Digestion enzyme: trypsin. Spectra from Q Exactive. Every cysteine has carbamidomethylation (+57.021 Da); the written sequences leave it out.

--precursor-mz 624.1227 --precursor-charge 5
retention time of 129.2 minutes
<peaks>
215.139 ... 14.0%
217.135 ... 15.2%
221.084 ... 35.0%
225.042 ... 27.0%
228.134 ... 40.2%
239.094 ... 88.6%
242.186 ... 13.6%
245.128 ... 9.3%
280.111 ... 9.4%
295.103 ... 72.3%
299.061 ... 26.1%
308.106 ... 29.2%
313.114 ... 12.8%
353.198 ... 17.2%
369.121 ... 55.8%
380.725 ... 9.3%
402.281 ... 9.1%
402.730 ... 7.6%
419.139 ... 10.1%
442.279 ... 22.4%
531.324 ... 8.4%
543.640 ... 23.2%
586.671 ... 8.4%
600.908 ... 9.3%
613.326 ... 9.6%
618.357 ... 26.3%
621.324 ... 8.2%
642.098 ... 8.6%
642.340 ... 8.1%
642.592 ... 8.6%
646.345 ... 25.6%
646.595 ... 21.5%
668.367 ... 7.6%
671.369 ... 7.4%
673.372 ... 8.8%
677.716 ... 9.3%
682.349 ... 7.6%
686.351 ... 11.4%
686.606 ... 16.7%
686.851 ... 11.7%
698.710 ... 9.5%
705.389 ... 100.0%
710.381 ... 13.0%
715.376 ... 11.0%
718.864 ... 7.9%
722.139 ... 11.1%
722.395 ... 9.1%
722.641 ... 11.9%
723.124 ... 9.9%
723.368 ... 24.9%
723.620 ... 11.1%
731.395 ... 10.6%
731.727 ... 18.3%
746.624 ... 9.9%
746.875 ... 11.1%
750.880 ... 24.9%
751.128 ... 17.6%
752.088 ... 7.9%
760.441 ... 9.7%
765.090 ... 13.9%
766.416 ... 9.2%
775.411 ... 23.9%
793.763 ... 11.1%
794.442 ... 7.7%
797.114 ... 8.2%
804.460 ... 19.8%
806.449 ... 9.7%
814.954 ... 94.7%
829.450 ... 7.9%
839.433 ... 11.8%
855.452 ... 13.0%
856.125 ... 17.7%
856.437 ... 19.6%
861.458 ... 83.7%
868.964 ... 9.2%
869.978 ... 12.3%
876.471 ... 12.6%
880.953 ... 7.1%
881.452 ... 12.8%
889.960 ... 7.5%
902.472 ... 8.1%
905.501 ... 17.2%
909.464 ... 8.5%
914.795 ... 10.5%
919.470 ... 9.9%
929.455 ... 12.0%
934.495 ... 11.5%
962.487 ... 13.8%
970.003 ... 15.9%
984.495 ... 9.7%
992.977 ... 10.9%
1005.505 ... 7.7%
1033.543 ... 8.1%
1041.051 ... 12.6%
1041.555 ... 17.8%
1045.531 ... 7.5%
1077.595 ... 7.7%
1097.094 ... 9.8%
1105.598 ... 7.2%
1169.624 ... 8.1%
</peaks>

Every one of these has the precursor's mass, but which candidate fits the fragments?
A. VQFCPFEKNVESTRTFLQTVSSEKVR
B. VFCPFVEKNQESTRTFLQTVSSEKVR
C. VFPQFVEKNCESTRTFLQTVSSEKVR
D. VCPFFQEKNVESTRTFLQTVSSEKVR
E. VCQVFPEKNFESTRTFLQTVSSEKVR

Option A.

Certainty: 99%
Annotated peaks:
  228.134 b2
  353.198 y6 2+
  402.281 y3
  402.730 y7 2+
  531.324 y4
  618.357 y5
  705.389 y6
  715.376 internal PFEKNV
  804.460 y7
  861.458 y22 3+
  869.978 y15 2+
  905.501 y8
  914.795 y23 3+
  934.495 y16 2+
  1041.051 y18 2+
  1041.555 y18 2+ 13C
  1169.624 y20 2+